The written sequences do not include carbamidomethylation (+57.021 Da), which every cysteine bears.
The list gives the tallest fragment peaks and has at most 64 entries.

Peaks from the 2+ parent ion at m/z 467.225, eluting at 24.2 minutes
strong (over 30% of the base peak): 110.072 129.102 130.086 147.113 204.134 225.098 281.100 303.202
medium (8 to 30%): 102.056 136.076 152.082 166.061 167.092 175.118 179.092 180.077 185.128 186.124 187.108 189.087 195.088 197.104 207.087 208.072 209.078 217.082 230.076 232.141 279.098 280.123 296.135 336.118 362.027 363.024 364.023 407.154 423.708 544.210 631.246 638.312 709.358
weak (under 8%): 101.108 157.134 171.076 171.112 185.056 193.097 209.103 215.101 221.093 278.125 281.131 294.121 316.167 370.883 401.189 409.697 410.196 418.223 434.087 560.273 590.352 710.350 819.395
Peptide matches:
* SHAGYDVGK - 99%
PTMs: none | Monoisotopic mass: 932.4352 Da | Explained intensity: 60% | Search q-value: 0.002 | Neutral mass: 932.435 Da | Termini: one end was not made by the enzyme
Peak labels:
101.108  imm K
110.072  imm H
129.102  y1-H2O
130.086  y1-NH3
136.076  imm Y
147.113  y1
186.124  y2-H2O
187.108  y2-NH3
193.097  GY-CO internal
197.104  a2
204.134  y2
207.087  b2-H2O
209.103  HA internal
215.101  DV internal
221.093  GY internal
225.098  b2
278.125  b3-H2O
279.098  YD internal
296.135  b3
303.202  y3
336.118  GYD internal
407.154  AGYD internal
423.708  y8++
631.246  b6
638.312  y6

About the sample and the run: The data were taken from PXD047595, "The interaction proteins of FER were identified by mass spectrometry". Source species: Arabidopsis thaliana. Recorded for this sample: genotype: FER-GFP transgenic; treatment: FER-GFP pull-down. The protease used was trypsin. The peptide ions were fragmented by HCD; the mass spectrometer was Q Exactive Plus.